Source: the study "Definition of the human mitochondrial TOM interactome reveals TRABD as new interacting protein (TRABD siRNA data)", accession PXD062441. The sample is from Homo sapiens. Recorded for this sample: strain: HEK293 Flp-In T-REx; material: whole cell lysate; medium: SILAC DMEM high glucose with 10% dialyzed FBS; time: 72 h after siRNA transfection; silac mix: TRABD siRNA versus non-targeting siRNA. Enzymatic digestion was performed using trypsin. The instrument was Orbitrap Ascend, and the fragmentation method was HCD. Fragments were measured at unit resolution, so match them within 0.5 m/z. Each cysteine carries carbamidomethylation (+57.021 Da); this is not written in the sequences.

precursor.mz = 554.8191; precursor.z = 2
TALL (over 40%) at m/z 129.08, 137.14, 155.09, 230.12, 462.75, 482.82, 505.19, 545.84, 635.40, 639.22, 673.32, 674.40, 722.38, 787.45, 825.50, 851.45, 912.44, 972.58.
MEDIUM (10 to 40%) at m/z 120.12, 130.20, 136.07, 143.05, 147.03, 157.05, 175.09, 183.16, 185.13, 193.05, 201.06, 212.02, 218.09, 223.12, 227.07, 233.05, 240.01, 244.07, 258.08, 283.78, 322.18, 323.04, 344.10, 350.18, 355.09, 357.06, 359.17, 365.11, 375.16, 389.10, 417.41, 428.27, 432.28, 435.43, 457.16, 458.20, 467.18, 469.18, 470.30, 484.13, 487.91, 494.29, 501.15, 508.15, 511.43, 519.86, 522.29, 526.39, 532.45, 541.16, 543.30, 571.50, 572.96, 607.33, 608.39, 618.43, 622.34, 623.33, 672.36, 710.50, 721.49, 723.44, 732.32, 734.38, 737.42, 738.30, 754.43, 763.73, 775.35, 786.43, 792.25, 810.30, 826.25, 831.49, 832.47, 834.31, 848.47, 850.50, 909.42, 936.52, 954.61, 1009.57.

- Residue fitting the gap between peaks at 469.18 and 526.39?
  The spacing comes out at 57.21. That corresponds to glycine (G), residue mass 57.02.

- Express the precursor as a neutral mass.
  1107.624 Da, where the mass equals 2 times (m/z − 1.00728).

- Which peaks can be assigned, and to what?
  155.09,y1
469.18,y4
526.39,y5
639.22,y6
825.50,y8
972.58,y9
954.61,b9
137.14,y1-H2O
936.52,b9-H2O
355.09,b3 or y3
622.34,b6-H2O or y6-NH3
737.42,b7-NH3 or y7-NH3
754.43,y7 or b7
545.84,precursor-H2O(2+)
120.12,immonium F

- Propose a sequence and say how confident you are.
    K(+8.01)FADIGNTVK(+8.01) (0.99)